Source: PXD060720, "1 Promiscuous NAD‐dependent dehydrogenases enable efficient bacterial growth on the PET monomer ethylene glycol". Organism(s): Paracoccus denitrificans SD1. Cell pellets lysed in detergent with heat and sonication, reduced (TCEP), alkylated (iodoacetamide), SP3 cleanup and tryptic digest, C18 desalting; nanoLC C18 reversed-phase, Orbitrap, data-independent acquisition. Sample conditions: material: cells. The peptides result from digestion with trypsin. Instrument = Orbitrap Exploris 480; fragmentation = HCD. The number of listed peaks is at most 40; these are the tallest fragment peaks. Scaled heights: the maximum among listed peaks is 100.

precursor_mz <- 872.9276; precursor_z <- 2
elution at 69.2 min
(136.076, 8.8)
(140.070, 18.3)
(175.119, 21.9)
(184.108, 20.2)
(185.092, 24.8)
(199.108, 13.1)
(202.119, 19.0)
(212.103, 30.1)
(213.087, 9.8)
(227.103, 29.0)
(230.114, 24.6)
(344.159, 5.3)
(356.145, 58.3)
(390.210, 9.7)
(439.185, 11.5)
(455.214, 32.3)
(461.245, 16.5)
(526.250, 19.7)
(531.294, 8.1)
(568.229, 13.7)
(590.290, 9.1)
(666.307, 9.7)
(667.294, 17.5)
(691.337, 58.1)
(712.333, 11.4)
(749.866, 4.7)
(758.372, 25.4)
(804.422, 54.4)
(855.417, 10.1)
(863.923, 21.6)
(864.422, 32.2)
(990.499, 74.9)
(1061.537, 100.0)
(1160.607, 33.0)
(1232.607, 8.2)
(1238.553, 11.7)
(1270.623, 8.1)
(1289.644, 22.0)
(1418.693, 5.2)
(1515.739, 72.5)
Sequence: QTPEEVAWLTEASGAR
Probability correct: 0.99
Modifications: none; Calculated monoisotopic mass: 1743.8428 Da; Matched intensity: 87%; Bonds covered: 12 of 15; From protein: AMP-dependent synthetase and ligase (Pden_4820, A1BBI7); Protein's organism: Paracoccus denitrificans; Measured neutral mass: 1743.841 Da
Peak assignments: 175.119 y1; 199.108 int. TP; 202.119 a2; 212.103 b2-H2O; 213.087 b2-NH3; 227.103 int. PE; 230.114 b2; 356.145 int. PEE; 390.210 y4; 439.185 b4-NH3; 455.214 int. PEEV; 461.245 y5; 526.250 int. PEEVA; 568.229 b5-NH3; 590.290 y6; 666.307 b6-H2O; 667.294 b6-NH3; 691.337 y7; 712.333 int. PEEVAW; 749.866 y14-NH3^2; 758.372 y14^2; 804.422 y8; 863.923 prec-H2O^2; 864.422 prec-NH3^2; 990.499 y9; 1061.537 y10; 1160.607 y11; 1289.644 y12; 1418.693 y13; 1515.739 y14